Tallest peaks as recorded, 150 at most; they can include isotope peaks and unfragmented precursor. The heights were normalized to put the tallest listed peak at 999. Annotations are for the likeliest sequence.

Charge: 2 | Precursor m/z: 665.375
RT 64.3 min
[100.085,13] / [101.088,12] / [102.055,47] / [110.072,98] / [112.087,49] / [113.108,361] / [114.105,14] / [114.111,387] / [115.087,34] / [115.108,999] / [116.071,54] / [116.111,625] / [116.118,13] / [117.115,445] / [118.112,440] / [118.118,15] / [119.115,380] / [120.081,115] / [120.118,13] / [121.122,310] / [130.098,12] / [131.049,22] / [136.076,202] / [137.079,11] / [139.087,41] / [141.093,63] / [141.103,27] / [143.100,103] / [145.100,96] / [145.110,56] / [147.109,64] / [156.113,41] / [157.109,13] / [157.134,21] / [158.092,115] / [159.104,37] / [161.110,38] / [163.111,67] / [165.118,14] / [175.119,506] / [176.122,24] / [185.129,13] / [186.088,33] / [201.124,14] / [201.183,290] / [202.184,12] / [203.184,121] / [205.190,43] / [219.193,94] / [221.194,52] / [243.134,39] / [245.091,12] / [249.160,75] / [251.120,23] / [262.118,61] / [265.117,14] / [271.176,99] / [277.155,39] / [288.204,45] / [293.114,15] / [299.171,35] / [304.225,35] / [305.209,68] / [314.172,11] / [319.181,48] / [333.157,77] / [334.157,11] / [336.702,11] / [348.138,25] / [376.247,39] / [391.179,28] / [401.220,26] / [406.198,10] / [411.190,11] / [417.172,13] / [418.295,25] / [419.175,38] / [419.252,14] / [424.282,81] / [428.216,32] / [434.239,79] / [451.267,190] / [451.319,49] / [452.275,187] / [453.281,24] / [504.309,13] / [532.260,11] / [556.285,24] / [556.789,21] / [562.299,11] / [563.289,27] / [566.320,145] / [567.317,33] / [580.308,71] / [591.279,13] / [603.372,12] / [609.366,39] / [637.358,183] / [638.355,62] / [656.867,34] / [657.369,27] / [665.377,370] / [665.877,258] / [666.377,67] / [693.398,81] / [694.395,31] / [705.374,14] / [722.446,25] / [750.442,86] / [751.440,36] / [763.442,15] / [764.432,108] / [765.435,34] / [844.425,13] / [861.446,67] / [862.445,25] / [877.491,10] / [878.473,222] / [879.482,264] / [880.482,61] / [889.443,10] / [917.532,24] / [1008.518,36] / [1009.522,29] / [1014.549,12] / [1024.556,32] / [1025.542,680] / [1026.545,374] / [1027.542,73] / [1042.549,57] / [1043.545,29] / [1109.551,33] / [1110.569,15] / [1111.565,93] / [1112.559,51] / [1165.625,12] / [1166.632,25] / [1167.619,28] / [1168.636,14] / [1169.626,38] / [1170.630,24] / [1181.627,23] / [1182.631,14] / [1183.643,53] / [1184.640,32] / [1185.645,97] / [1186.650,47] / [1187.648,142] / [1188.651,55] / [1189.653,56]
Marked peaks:
m/z 175.12: y(1) +R
m/z 288.20: y(2) +L
m/z 451.27: y(3) +Y
m/z 580.31: y(4) +Q[Deamidated]
m/z 693.40: y(5) +L
m/z 764.43: y(6) +A
m/z 878.47: y(7) +N
m/z 566.32: b(2) +[iTRAQ8plex]-FN
m/z 637.36: b(3) +A
m/z 750.44: b(4) +L
m/z 879.48: b(5) +Q[Deamidated]
m/z 1042.55: b(6) +Y
m/z 157.11: y(1)-H2O
m/z 158.09: y(1)-NH3
m/z 271.18: y(2)-NH3
m/z 434.24: y(3)-NH3
m/z 562.30: y(4)-H2O
m/z 563.29: y(4)-NH3
m/z 861.45: y(7)-NH3
m/z 1024.56: b(6)-H2O
m/z 1025.54: b(6)-NH3
m/z 424.28: a(1)
m/z 609.37: a(3)
m/z 722.45: a(4)
m/z 1014.55: a(6)
m/z 656.87: precursor-NH3^2
m/z 665.38: precursor^2
m/z 157.13: AL-CO internal
m/z 185.13: AL internal
m/z 186.09: NA internal
m/z 243.13: LQ[Deamidated] internal
m/z 249.16: YL-CO internal
m/z 265.12: Q[Deamidated]Y-CO internal
m/z 277.16: YL internal
m/z 293.11: Q[Deamidated]Y internal
m/z 299.17: NAL internal
m/z 314.17: ALQ[Deamidated] internal
m/z 406.20: LQ[Deamidated]Y internal
m/z 428.22: NALQ[Deamidated] internal
m/z 112.09: Imm-R-NH3
m/z 136.08: Imm-Y
m/z 113.11: reporter ion
m/z 114.11: reporter ion
m/z 114.11: reporter ion
m/z 115.11: reporter ion
m/z 116.11: reporter ion
m/z 116.12: reporter ion
m/z 117.12: reporter ion
m/z 118.11: reporter ion
m/z 118.12: reporter ion
m/z 119.12: reporter ion
m/z 120.12: reporter ion
m/z 121.12: reporter ion
m/z 137.08: Imm-Y+i
m/z 176.12: y(1)+i
m/z 657.37: precursor-NH3^2+i
m/z 665.88: precursor^2+i
m/z 666.38: precursor^2+2i
m/z 694.40: y(5)+i
m/z 751.44: b(4)+i
m/z 765.44: y(6)+i
m/z 862.45: y(7)-NH3+i
m/z 880.48: b(5)+i
m/z 1026.55: b(6)-NH3+i
m/z 1027.54: b(6)-NH3+2i
m/z 1043.55: b(6)+i
Best candidate: [iTRAQ8plex]-FNALQ[Deamidated]YLR
Confidence in the match: confident, 99%
Lower-ranked matches: none
Calculated monoisotopic mass: 1328.7395 Da | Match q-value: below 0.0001 | Protein's organism: Homo sapiens

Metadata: The biological material was derived from Homo sapiens. Conditions of this sample: material: uterosacral ligament connective tissue. The digest was prepared with trypsin. Acquisition was done on Q Exactive.